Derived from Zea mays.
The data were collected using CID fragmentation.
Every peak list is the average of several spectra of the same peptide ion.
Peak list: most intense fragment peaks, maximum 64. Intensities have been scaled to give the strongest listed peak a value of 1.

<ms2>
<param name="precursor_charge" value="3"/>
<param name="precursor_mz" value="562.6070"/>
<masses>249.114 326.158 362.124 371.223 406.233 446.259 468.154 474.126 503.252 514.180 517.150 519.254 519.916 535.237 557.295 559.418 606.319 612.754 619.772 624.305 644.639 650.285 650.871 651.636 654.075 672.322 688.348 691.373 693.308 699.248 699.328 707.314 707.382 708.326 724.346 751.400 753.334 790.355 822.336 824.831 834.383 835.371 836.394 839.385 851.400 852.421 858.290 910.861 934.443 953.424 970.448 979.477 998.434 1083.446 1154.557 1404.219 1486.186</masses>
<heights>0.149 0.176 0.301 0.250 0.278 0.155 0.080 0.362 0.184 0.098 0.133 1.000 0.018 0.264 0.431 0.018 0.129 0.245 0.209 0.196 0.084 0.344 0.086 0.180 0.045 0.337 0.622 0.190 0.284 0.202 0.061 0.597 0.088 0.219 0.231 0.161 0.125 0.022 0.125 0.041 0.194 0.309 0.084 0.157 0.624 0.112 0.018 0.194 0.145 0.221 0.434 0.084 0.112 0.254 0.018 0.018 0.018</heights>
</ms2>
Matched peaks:
  371.223 y3-H2O
  446.259 y4
  519.254 b4
  557.295 y5-NH3
  650.285 b5
  688.348 y6
  707.314 b6
  708.326 b6 M+1
  834.383 y7-NH3
  835.371 b7
  851.400 y7
  970.448 a8
  979.477 y8
  998.434 b8
Candidates, best first:
  RFQSMGQYNQGELK | 90%
PTMs: none; Chemical formula: C72H112N22O23S; Calculated monoisotopic mass: 1684.7991 Da; Order taken from the database: R1-S4, N9-Q10, G11-K14